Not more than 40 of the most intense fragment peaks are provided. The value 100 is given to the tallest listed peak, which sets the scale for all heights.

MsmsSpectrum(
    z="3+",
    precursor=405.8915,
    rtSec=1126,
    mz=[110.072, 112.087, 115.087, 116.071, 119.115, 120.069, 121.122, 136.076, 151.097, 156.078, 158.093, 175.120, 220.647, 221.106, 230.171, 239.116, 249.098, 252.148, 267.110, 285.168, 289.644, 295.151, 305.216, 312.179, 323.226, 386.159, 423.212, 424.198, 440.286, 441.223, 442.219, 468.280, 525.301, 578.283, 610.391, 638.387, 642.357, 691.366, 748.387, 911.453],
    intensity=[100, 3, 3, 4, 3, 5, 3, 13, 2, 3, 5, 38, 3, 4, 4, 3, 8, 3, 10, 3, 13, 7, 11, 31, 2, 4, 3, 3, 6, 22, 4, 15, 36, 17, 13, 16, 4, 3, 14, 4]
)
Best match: [+304.2071]-YGLHEHR, near certain
PTMs: a TMTpro tag on the N-terminus
Elemental formula: C48[13C]7H83N15[15N]2O14
Precursor error: +3.8 ppm
Cleavages seen: 6 of 6
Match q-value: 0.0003
Organism: Mus musculus
Precursor neutral mass: 1214.653 Da
Stretches of unproven order: none
Peak assignments: 110.07 (H immonium), 175.12 (y(1)), 525.30 (b(2)), 312.18 (y(2)), 441.22 (y(3)), 578.28 (y(4)), 638.39 (b(3)), 468.28 (b(1)), 748.39 (y(6)), 610.39 (a(3)), 289.64 (y(4)(2+)), 136.08 (Y immonium), 305.22 (tag ion), 267.11 (internal HE), 249.10 (internal HE-H2O), 295.15 (y(2)-NH3), 440.29 (a(1)), 158.09 (y(1)-NH3), 423.21 (y(3)-H2O), 239.12 (internal HE-CO), 112.09 (R-NH3 immonium), 691.37 (y(5)), 424.20 (y(3)-NH3)

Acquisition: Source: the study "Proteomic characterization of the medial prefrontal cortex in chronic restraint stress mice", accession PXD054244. The sample material stems from Mus musculus. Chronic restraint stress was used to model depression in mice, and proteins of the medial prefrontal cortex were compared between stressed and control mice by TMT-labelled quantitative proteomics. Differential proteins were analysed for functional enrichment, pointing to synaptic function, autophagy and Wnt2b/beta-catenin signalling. Sample details: material: medial prefrontal cortex. The protease used was trypsin. Spectra from Orbitrap Fusion Lumos.